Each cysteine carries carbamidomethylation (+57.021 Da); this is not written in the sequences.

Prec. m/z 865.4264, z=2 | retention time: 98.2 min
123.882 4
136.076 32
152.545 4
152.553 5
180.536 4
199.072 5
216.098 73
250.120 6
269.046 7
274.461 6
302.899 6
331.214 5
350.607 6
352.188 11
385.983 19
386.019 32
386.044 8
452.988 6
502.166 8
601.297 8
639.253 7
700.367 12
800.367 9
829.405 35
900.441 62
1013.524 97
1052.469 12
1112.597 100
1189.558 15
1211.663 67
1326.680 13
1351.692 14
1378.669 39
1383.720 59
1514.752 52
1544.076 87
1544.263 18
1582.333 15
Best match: TNMGDVVLAEVLNYGL with a sodium ion in place of a proton (+21.982 Da); the site is not settled
P(correct): 0.90
Other contenders: none found
Fragment matches: 136.076 Y immonium; 199.072 b2-NH3; 216.098 b2; 352.188 y3; 502.166 b5-NH3; 829.405 y7; 900.441 y8; 1013.524 y9; 1052.469 b10; 1112.597 y10; 1211.663 y11; 1326.680 y12; 1378.669 b13; 1383.720 y13; 1514.752 y14

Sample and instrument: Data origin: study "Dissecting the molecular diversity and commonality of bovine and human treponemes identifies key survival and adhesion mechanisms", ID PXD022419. Recorded for this sample: organism: Treponema phagedenis; material: cell pellet. Protein digestion was performed with trypsin. The peptides were measured on Q Exactive.